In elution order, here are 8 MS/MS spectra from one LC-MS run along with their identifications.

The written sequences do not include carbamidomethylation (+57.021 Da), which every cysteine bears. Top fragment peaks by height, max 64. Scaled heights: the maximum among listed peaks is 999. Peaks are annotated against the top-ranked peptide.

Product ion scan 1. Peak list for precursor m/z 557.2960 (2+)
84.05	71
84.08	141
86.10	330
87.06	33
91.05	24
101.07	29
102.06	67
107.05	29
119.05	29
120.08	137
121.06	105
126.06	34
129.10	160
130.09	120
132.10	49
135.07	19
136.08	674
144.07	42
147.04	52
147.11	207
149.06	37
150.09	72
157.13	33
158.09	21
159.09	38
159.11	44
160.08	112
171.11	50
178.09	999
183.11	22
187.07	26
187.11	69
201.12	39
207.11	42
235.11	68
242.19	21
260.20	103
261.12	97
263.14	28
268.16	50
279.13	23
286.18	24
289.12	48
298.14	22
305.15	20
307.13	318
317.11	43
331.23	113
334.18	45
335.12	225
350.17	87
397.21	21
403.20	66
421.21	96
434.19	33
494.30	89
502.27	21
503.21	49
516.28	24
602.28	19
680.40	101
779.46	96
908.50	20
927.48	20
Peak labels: 147.11 [y(1) +K], 260.20 [y(2) +L], 331.23 [y(3) +A], 494.30 [y(4) +Y], 680.40 [y(6) +SV], 779.46 [y(7) +V], 908.50 [y(8) +E], 335.12 [b(2) +[+42.0106]-YE], 434.19 [b(3) +V], 129.10 [y(1)-H2O], 130.09 [y(1)-NH3], 242.19 [y(2)-H2O], 317.11 [b(2)-H2O], 503.21 [b(4)-H2O], 602.28 [b(5)-H2O], 178.09 [a(1)], 307.13 [a(2)], 159.11 [int VS-CO], 187.11 [int VS], 207.11 [int YA-CO], 235.11 [int YA], 263.14 [int VY], 268.16 [int VSV-H2O], 286.18 [int VSV], 334.18 [int VYA], 350.17 [int SVY], 421.21 [int SVYA], 84.05 [imm. E-H2O], 84.08 [imm. K-NH3], 86.10 [imm. L/I], 102.06 [imm. E], 136.08 [imm. Y]
Proposed peptides:
1. [+42.0106]-YEVSVYALK | 99%

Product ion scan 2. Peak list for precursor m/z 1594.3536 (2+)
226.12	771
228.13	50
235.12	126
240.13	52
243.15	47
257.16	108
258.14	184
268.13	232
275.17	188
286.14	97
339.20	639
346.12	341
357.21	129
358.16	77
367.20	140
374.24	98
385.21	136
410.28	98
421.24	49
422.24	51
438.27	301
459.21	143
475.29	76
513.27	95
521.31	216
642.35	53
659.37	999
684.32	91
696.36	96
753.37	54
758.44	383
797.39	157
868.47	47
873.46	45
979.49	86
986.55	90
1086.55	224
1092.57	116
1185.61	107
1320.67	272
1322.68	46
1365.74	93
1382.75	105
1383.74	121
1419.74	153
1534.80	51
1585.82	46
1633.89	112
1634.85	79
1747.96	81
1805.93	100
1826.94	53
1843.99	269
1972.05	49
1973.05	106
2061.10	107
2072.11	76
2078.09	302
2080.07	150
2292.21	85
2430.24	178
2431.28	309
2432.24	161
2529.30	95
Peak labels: 275.17 [y(2) +QK], 374.24 [y(3) +V], 475.29 [y(4) +T], 659.37 [y(6) +PS], 758.44 [y(7) +V], 873.46 [y(8) +D], 986.55 [y(9) +L], 1382.75 [y(13)], 1843.99 [y(17)], 2078.09 [y(19) +PH], 2292.21 [y(21) +TL], 346.12 [b(3) +TDE], 459.21 [b(4) +L], 684.32 [b(6) +PQ], 797.39 [b(7) +L], 1805.93 [b(16)], 2430.24 [b(22)], 2529.30 [b(23) +V], 257.16 [y(2)-H2O], 258.14 [y(2)-NH3], 357.21 [y(3)-NH3], 642.35 [y(6)-NH3], 1365.74 [y(13)-NH3], 1826.94 [y(17)-NH3], 2061.10 [y(19)-NH3], 1534.80 [y(28)-H2O^2], 1092.57 [b(10)-H2O], 1585.82 [precursor-NH3^2], 226.12 [int PQ], 228.13 [int NL], 235.12 [int PH], 268.13 [int PST-H2O], 286.14 [int PST], 339.20 [int LPQ], 358.16 [int DEL], 385.21 [int VPST], 438.27 [int PQLV], 513.27 [int PSTVQ], 1383.74 [y(13) 13C]
Proposed peptides:
1. TDELPQLVTLPHPNLHGPEILDVPSTVQK | 99%

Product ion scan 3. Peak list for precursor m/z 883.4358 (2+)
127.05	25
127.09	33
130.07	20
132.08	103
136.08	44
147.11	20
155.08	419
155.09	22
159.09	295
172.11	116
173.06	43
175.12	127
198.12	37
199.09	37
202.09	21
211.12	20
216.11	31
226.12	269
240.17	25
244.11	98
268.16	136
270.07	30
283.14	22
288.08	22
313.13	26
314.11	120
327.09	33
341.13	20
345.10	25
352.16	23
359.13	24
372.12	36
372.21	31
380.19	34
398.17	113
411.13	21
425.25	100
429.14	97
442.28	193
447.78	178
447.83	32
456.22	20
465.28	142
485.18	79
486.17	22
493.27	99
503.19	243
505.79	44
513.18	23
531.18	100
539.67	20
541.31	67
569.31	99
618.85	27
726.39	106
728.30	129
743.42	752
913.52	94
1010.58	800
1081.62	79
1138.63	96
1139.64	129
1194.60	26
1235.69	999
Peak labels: 175.12 [y(1) +R], 442.28 [y(4) +PGL], 743.42 [y(7) +PGF], 913.52 [y(9) +GL], 1010.58 [y(10) +P], 505.79 [y(10)^2], 1081.62 [y(11) +A], 541.31 [y(11)^2], 1138.63 [y(12) +G], 1235.69 [y(13) +P], 173.06 [b(2) +GD], 288.08 [b(3) +D], 345.10 [b(4) +G], 531.18 [b(5) +W], 425.25 [y(4)-NH3], 726.39 [y(7)-NH3], 270.07 [b(3)-H2O], 327.09 [b(4)-H2O], 503.19 [a(5)], 127.09 [int PG-CO], 155.08 [int PG], 216.11 [int GW-CO], 226.12 [int PGA], 244.11 [int GW], 268.16 [int PGL], 283.14 [int GAPG], 359.13 [int DGW], 380.19 [int PGAPG], 493.27 [int PGAPGL], 569.31 [int PGLPGF], 159.09 [imm. W], 1139.64 [y(12) 13C]
Proposed peptides:
1. GDDGWPGAPGLPGFPGLR | 99%

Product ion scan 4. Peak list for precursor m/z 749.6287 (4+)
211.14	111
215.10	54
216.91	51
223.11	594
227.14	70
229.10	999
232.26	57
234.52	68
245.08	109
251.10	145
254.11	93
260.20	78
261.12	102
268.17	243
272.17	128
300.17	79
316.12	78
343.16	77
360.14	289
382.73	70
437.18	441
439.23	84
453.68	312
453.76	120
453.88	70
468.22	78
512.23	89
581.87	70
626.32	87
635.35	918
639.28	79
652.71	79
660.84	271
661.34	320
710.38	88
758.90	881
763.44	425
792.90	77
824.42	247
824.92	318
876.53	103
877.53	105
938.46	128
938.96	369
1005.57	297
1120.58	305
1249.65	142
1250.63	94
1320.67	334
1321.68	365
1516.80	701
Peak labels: 635.35 [y(5)], 763.44 [y(6) +K], 876.53 [y(7) +I], 1005.57 [y(8) +E], 1249.65 [y(10) +ED], 1320.67 [y(11) +A], 660.84 [y(11)^2], 710.38 [y(12)^2 +V], 1516.80 [y(13) +P], 758.90 [y(13)^2], 824.42 [y(14)^2 +M], 938.46 [y(16)^2 +PM], 251.10 [b(2) +SY], 437.18 [b(3) +W], 1120.58 [b(10)], 223.11 [a(2)], 211.14 [int PL], 229.10 [int PM], 245.08 [int ED], 261.12 [int PY], 268.17 [int PVA], 272.17 [int WL-CO], 300.17 [int WL], 360.14 [int PMM], 512.23 [int PVAED], 661.34 [y(11)^2 13C], 824.92 [y(14)^2 13C], 877.53 [y(7) 13C], 1321.68 [y(11) 13C]
Proposed peptides:
1. SYWLSTTAPLPMMPVAEDEIKPYISR | 90%

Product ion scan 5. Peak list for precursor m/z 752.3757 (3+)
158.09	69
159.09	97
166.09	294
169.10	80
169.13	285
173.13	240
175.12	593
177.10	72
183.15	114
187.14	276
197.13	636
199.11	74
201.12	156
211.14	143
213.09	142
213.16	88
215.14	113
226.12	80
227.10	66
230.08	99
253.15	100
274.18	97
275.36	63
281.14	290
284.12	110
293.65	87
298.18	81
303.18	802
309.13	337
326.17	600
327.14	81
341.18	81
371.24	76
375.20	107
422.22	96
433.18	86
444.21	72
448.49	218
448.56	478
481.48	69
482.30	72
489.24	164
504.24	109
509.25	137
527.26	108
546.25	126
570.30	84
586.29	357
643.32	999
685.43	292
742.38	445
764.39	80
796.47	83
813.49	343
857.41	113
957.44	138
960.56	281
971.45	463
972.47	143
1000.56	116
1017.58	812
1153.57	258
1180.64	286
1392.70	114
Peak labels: 175.12 [y(1) +R], 303.18 [y(3) +AG], 489.24 [y(5) +AD], 586.29 [y(6) +P], 293.65 [y(6)^2], 643.32 [y(7) +G], 742.38 [y(8) +V], 857.41 [y(9) +D], 971.45 [y(10) +N], 327.14 [b(2) +[+42.0106]-FH], 527.26 [b(4) +IS], 957.44 [b(8)], 158.09 [y(1)-NH3], 309.13 [b(2)-H2O], 422.22 [b(3)-H2O], 509.25 [b(4)-H2O], 1153.57 [b(10)-H2O], 226.12 [int GPA], 284.12 [int PEG], 444.21 [int TIND]
Proposed peptides:
1. [+42.0106]-FHISPEGFLTINDVGPADAGR | 99%

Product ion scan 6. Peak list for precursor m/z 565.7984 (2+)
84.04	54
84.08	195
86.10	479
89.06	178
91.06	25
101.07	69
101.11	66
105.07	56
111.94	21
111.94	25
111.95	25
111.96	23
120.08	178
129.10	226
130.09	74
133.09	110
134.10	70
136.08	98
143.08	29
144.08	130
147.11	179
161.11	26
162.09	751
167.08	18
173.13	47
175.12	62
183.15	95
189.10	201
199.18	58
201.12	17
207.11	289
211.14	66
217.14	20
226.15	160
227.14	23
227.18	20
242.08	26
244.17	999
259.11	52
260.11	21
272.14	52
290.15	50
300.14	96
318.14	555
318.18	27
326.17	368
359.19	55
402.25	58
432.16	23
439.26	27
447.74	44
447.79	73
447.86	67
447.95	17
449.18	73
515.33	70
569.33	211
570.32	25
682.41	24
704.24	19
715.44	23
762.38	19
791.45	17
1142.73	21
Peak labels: 147.11 [y(1) +K], 244.17 [y(2) +P], 359.19 [y(3) +D], 569.33 [y(5) +PL], 682.41 [y(6) +I], 318.14 [b(2) +[+42.0106]-FQ], 449.18 [b(3) +M], 129.10 [y(1)-H2O], 130.09 [y(1)-NH3], 226.15 [y(2)-H2O], 227.14 [y(2)-NH3], 300.14 [b(2)-H2O], 432.16 [b(3)-NH3], 162.09 [a(1)], 290.15 [a(2)], 183.15 [int IP-CO], 211.14 [int IP], 260.11 [int QM], 326.17 [int PLD], 439.26 [int IPLD], 84.04 [imm. Q-NH3], 84.08 [imm. K-NH3], 86.10 [imm. L/I], 101.07 [imm. Q], 101.11 [imm. K], 120.08 [imm. F]
Proposed peptides:
1. [+42.0106]-FQMIPLDPK | 99%

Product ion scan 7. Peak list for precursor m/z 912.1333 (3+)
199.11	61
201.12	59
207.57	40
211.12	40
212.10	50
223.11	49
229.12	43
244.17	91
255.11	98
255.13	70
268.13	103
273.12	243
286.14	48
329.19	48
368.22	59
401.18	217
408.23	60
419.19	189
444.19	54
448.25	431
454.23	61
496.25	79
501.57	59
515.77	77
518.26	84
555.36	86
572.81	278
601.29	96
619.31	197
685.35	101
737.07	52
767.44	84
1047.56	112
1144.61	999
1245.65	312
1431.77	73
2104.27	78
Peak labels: 496.25 [y(4)], 1047.56 [y(9)], 1144.61 [y(10) +P], 572.81 [y(10)^2], 1245.65 [y(11) +T], 419.19 [b(3) +[+42.0106]-FTQ], 518.26 [b(4) +V], 619.31 [b(5) +T], 515.77 [y(9)-NH3^2], 273.12 [b(2)-H2O], 401.18 [b(3)-H2O], 601.29 [b(5)-H2O], 199.11 [int TP], 201.12 [int VT], 212.10 [int PN], 268.13 [int PTS-H2O], 286.14 [int PTS]
Proposed peptides:
1. [+42.0106]-FTQVTPTSLSAQWTPPNVQLTGYR | 90%

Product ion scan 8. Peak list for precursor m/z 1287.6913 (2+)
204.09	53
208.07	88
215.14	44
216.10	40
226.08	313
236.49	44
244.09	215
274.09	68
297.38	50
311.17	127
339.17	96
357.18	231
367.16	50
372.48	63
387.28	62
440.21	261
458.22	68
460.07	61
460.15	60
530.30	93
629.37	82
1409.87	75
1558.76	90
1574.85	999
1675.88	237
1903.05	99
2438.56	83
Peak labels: 530.30 [y(5)], 629.37 [y(6) +V], 1574.85 [y(15)], 1675.88 [y(16) +T], 1903.05 [y(18) +NL], 244.09 [b(2) +[+42.0106]-NS], 357.18 [b(3) +I], 458.22 [b(4) +T], 226.08 [b(2)-H2O], 339.17 [b(3)-H2O], 440.21 [b(4)-H2O], 216.10 [a(2)], 215.14 [int IT]
Proposed peptides:
1. [+42.0106]-NSITLTNLTPGTEYVVSIVALNGR | 90%

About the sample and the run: Species of origin: Homo sapiens. Experimental condition: health: Merkel cell carcinoma; material: extracellular vesicles (exosomes) from cell culture; strain: MCC13. The digest was prepared with trypsin. Which fragmentation method? HCD.